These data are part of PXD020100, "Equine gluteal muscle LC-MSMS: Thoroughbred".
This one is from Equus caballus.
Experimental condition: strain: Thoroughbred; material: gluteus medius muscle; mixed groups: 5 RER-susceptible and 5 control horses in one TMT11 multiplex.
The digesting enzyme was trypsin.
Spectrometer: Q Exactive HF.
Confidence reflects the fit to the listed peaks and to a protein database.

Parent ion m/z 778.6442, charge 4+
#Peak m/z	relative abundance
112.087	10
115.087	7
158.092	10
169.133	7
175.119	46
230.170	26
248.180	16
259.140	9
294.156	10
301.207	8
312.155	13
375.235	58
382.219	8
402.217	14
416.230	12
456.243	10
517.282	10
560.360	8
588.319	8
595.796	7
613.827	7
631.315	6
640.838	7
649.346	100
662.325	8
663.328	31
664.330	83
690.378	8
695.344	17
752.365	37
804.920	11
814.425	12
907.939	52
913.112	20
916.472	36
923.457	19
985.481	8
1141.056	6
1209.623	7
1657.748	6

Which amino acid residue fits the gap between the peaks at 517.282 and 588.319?
Gap: 71.037 | Match: alanine (A) | Residue mass: 71.037

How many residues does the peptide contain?
27 amino acid residues.

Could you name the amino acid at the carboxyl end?
The residue is arginine (R).

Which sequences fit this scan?
(tmt)-ASEASRPMMAQNPVDAPGRPEVTDVTR
Match probability: 99%

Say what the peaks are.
{"imm(R-NH3)": 112.087, "y1-NH3": 158.092, "y1": 175.119, "whole tag": 230.170, "y2-NH3": 259.140, "b1": 301.207, "int. PVD": 312.155, "y3": 375.235, "int. APGR": 382.219, "b6++": 416.230, "b7-NH3++": 456.243, "b3": 517.282, "b4": 588.319, "b9++": 595.796, "y11++": 613.827, "b10++": 631.315, "y12-NH3++": 640.838, "y12++": 649.346, "y6": 690.378, "b11++": 695.344, "b12++": 752.365, "y15++": 804.920, "b6-NH3": 814.425, "b15++": 907.939, "b24+++": 913.112, "y8": 916.472, "y21++": 1141.056, "y11-NH3": 1209.623}

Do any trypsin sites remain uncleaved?
None.